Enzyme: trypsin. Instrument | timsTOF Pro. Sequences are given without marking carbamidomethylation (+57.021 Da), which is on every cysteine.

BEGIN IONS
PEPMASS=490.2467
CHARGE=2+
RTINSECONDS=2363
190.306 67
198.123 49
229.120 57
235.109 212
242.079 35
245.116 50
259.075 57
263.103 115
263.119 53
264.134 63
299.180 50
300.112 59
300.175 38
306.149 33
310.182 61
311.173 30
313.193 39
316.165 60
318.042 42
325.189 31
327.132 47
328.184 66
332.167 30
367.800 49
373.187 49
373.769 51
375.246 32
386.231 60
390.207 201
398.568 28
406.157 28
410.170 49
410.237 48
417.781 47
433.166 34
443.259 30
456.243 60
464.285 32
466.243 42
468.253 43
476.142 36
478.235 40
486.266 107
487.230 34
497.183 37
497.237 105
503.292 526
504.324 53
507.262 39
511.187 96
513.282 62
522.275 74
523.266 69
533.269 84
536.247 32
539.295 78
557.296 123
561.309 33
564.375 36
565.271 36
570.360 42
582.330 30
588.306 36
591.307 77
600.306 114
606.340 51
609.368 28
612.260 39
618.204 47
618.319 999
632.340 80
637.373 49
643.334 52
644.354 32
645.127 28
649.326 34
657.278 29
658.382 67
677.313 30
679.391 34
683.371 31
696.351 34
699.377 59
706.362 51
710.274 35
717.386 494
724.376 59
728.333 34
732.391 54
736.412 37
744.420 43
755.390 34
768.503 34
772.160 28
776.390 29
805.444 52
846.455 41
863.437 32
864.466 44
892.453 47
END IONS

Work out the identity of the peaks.
229.120 (int. DI); 235.109 (a2); 263.103 (b2); 328.184 (int. VDI); 390.207 (y3); 456.243 (int. VDIQ); 486.266 (y4-NH3); 503.292 (y4); 600.306 (y5-H2O); 618.319 (y5); 699.377 (y6-H2O); 717.386 (y6)

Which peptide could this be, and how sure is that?
DFVDIQSR (prob. 99%)

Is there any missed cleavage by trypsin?
None present.